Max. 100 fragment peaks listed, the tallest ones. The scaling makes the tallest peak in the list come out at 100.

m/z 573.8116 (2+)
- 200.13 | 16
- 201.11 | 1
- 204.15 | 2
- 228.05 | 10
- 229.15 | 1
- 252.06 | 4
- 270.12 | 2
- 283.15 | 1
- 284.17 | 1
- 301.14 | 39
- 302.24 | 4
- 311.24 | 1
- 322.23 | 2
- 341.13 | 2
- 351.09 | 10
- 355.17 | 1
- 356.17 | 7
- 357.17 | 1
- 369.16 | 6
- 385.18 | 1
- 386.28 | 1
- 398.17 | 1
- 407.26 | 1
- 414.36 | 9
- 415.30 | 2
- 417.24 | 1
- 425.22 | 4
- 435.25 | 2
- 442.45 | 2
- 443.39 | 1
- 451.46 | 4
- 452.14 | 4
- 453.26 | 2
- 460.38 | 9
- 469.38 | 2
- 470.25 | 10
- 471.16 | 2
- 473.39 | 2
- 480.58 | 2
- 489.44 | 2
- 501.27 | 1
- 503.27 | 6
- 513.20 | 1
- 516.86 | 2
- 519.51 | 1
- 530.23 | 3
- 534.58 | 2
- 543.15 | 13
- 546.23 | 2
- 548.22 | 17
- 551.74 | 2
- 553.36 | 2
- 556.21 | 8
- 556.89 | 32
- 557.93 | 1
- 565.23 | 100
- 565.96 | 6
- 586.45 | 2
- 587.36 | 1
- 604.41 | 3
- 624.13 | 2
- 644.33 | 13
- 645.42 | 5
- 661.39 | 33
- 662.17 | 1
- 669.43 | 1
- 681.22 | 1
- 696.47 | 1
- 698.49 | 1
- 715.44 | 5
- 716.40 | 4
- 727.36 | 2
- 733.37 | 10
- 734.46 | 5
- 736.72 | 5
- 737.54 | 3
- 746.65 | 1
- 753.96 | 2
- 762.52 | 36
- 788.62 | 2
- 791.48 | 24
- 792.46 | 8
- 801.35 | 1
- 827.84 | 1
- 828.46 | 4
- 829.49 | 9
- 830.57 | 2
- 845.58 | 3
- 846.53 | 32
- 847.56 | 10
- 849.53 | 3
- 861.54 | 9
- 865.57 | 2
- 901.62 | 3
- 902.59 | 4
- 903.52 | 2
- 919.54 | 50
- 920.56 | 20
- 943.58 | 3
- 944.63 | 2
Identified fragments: y3 at 301.14; y4 at 414.36; y5 at 543.15; y6 at 644.33; y7 at 791.48; y8 at 919.54; y8++ at 460.38; b2 at 228.05; b3 at 356.17; b4 at 503.27; b5 at 604.41; b6 at 733.37; b7 at 846.53; b8 at 943.58; y8-H2O at 901.62; y8-NH3 at 902.59; b6-H2O at 715.44; b7-H2O at 828.46; b7-NH3 at 829.49; a2 at 200.13; precursor-H2O++ at 565.23; b3 isotope at 357.17; y4 isotope at 415.30; y6 isotope at 645.42; b6 isotope at 734.46; y7 isotope at 792.46; b7-NH3 isotope at 830.57; b7 isotope at 847.56; y8-NH3 isotope at 903.52; y8 isotope at 920.56; b8 isotope at 944.63
Best candidate: (cam)-GLQFTELPGK 0.75; alternatively none of these 0.25
Measured neutral mass: 1145.609 Da

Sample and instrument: The sample is from Bacillus subtilis subsp. subtilis str. 168. Sample conditions: strain: 168 trp+; material: cells; extract: trypsin digest; method: LTQ Orbitrap Elite, CID. Cleaved with trypsin. How were the ions fragmented? By CID. The fragment scans are low resolution (about ±0.5 m/z).